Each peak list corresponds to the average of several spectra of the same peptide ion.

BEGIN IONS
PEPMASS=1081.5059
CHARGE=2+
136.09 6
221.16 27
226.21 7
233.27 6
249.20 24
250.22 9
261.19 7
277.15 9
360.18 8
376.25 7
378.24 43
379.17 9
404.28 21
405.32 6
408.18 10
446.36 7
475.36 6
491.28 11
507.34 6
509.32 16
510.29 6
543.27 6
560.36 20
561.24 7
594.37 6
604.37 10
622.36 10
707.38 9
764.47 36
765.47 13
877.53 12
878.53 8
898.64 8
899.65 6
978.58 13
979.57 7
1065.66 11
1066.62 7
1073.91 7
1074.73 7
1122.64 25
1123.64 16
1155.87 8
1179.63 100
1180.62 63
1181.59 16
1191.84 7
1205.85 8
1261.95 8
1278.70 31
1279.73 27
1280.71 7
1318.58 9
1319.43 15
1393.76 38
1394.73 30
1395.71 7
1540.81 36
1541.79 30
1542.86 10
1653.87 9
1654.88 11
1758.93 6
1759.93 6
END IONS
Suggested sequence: TFEMLFDVGGSTLGFRPGAC[+57.0215] [99%]
Theoretical neutral mass: 2160.9972 Da
Matched intensity: 80%
Order taken from the database: T1-F2, P17-G18, A19-C20
Identified fragments:
221.16: a(2)
249.20: b(2)
250.22: y(2)
360.18: b(3)-H2O
378.24: b(3)
379.17: b(3) iso1
404.28: y(4)
405.32: y(4) iso1
491.28: b(4)-H2O
509.32: b(4)
510.29: b(4) iso1
543.27: y(5)-NH3
560.36: y(5)
561.24: y(5) iso1
594.37: a(5)
604.37: b(5)-H2O
622.36: b(5)
707.38: y(6)
764.47: y(7)
765.47: y(7) iso1
877.53: y(8)
878.53: y(8) iso1
978.58: y(9)
979.57: y(9) iso1
1065.66: y(10)
1066.62: y(10) iso1
1122.64: y(11)
1123.64: y(11) iso1
1179.63: y(12)
1180.62: y(12) iso1
1278.70: y(13)
1279.73: y(13) iso1
1393.76: y(14)
1394.73: y(14) iso1
1540.81: y(15)
1541.79: y(15) iso1
1653.87: y(16)
1654.88: y(16) iso1
1758.93: b(16)
1759.93: b(16) iso1

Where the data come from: Sampled organism(s): Zea mays. Fragmented by HCD. Expect fragment mass errors of up to 0.5 m/z.